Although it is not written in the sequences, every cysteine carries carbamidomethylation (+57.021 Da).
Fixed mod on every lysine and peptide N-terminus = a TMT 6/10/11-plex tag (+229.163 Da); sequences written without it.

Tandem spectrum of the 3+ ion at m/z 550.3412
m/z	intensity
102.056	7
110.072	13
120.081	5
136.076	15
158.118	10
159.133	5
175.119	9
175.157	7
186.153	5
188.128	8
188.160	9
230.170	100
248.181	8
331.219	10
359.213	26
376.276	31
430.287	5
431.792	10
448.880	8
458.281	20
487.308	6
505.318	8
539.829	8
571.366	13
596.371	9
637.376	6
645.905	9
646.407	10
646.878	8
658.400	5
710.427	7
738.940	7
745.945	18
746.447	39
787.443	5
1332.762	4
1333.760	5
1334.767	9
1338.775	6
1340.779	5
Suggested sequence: EVLSEKEK (prob. 99%)
PTMs: only the fixed ones; Formula: C65[13C]12H132N13[15N]3O22; Precursor mass error: +0.1 ppm; Intensity explained: 58%; Bonds covered: 7 of 7; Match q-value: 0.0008; From protein: Regulation of nuclear pre-mRNA domain-containing protein 1B (Rprd1b, Q9CSU0); Residues: 267-274; Taxon: Mus musculus; Observed mass: 1648.002 Da
Marked peaks: imm(E) 102.056 | tag ion 230.170 | a1 331.219 | b1 359.213 | y1 376.276 | a2 430.287 | y3++ 431.792 | b2 458.281 | y2-H2O 487.308 | y2 505.318 | y5++ 539.829 | b3 571.366 | y6++ 596.371 | b7++ 637.376 | y7++ 645.905 | y7++ iso1 646.407 | b4 658.400 | b5 787.443

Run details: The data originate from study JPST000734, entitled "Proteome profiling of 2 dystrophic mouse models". Sample source (organism): Mus musculus. Proteolysis: trypsin. Fragmentation: HCD; instrument: Q Exactive.